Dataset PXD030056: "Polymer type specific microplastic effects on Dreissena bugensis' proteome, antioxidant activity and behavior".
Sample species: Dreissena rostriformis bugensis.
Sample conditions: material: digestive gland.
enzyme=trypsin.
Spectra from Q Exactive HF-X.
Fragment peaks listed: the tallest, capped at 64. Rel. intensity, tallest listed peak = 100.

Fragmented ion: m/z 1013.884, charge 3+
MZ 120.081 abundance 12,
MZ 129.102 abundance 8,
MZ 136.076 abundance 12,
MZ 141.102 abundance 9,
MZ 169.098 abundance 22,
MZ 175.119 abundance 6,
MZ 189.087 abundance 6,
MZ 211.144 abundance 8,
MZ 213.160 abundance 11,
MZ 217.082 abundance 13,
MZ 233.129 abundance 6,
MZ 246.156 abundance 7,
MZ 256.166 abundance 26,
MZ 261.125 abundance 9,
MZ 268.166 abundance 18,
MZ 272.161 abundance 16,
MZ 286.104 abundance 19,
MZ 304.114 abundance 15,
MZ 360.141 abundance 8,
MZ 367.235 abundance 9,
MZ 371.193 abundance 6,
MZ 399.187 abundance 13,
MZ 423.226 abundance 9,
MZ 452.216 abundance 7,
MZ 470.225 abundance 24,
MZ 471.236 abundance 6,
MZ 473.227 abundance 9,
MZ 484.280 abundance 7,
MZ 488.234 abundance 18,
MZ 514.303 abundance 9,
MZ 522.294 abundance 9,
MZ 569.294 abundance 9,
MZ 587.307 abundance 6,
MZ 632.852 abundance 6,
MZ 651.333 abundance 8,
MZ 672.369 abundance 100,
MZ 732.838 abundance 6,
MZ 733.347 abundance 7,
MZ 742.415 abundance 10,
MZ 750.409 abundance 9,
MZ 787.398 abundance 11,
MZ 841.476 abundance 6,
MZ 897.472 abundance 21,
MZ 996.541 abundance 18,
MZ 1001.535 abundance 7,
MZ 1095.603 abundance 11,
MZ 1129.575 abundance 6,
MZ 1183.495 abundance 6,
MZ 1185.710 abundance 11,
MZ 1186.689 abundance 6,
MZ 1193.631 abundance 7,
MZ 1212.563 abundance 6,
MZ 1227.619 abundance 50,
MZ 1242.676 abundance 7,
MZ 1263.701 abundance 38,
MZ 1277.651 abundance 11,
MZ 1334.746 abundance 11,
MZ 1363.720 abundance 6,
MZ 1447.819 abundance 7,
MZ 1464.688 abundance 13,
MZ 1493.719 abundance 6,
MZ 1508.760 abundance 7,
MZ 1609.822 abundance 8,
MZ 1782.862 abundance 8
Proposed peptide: AAILDWSGTTADKYVIAPAVVFVEVFEK
Reliability: 0.90
Mods: none; Backbone bonds with an ion: 13 of 27; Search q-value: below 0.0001; Precursor neutral mass: 3038.630 Da; Stretches of unproven order: A1-I3, L4-D5, W6-Y14, P18-A19, F26-K28
Peak annotations:
423.226 → y3
522.294 → y4
651.333 → y5
750.409 → y6
897.472 → y7
996.541 → y8
1095.603 → y9
1263.701 → y11
1334.746 → y12
1447.819 → y13
256.166 → b3
484.280 → b5
1493.719 → b14
129.102 → y1-H2O
268.166 → PAV internal
367.235 → PAVV internal
514.303 → PAVVF internal
120.081 → immonium F
136.076 → immonium Y